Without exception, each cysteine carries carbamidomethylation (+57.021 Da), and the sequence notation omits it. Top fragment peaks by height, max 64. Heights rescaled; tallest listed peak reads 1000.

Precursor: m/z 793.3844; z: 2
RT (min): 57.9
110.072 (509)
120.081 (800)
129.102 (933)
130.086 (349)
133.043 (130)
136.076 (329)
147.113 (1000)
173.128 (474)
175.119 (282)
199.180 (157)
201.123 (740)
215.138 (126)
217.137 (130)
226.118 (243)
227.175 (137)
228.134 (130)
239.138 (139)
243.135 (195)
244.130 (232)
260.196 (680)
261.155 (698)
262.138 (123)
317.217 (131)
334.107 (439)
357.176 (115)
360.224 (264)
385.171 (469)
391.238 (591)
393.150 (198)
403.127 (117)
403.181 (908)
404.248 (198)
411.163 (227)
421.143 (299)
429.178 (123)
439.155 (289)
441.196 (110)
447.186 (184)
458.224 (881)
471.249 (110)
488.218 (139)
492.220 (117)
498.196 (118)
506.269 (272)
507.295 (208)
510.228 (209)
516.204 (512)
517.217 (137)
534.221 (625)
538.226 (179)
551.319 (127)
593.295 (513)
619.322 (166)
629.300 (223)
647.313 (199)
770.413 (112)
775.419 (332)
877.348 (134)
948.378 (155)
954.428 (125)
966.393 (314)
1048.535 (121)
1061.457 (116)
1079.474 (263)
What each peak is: 147.11 is y1 | 261.16 is y2 | 360.22 is y3 | 507.30 is y4 | 1048.54 is y10 | 439.16 is b4 | 538.23 is b5 | 966.39 is b10 | 1079.47 is b11 | 129.10 is y1-H2O | 130.09 is y1-NH3 | 244.13 is y2-NH3 | 421.14 is b4-H2O | 877.35 is b9-H2O | 948.38 is b10-H2O | 1061.46 is b11-H2O | 411.16 is a4 | 510.23 is a5 | 357.18 is internal-GDAL | 110.07 is immonium H | 120.08 is immonium F
Peptide candidates:
- EGDHVNAGDALFVNK (prob. 0.99)
Mods: none; Calculated monoisotopic mass: 1584.7532 Da; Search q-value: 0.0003; Measured neutral mass: 1584.754 Da; Stretches of unproven order: E1-H4, N6-A10

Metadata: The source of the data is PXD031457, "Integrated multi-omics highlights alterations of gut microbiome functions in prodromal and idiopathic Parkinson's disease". Conditions of this sample: organism: human gut metagenome; material: feces. Protein cleavage by trypsin. MS instrument: Q Exactive HF.